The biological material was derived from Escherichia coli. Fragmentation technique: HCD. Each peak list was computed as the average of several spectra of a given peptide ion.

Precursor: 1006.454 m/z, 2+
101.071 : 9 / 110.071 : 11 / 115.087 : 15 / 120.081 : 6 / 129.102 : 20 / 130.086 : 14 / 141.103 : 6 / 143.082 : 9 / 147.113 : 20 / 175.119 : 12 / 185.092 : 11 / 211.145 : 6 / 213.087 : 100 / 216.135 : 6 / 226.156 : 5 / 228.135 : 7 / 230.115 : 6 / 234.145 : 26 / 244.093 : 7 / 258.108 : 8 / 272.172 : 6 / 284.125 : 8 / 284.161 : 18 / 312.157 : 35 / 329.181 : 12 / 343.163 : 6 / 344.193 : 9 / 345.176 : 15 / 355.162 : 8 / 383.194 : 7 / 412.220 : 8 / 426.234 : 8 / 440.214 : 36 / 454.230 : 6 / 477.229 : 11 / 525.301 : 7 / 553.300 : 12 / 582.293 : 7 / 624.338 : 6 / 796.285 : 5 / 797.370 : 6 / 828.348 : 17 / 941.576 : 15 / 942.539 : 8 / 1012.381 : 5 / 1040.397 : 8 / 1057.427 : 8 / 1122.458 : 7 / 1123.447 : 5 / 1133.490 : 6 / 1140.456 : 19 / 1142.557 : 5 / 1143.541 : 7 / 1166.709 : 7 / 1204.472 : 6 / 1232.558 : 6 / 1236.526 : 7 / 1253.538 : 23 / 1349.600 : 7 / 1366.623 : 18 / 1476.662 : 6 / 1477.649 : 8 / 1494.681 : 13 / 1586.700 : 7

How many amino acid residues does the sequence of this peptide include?
18 residues in total.

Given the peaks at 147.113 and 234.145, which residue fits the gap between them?
The gap equals 87.032 and corresponds to serine (S), which has a residue mass of 87.032.

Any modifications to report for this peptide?
Yes. Mods: oxidation on M9 and a sodium ion in place of a proton on D15.

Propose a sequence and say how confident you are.
1) AAPDVQLLM[Oxidation]NDSQNDQSK plus a sodium ion in place of a proton (+21.982 Da), site not determined (confident, 99%)

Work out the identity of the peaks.
Imm-Q 101.071
a2 115.087
y1-H2O 129.102
y1-NH3 130.086
b2 143.082
y1 147.113
y2-H2O 216.135
y2 234.145
APD internal 284.125
PDV internal 312.157
DVQ internal 343.163
y3-H2O 344.193
y3-NH3 345.176
b4 355.162
APDV internal 383.194
a5 426.234
PDVQ internal 440.214
b5 454.230
PDVQL internal 553.300
b6 582.293
y7 828.348
y9-NH3 1040.397
y9 1057.427
y10-CH4SO 1140.456
y11-CH4SO 1253.538
y12-CH4SO 1366.623
y13-CH4SO 1494.681
b15-CH4SO 1586.700

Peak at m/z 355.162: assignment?
Identity of m/z 355.162: b4 - the first 4 residues (AAPD), charge 1+.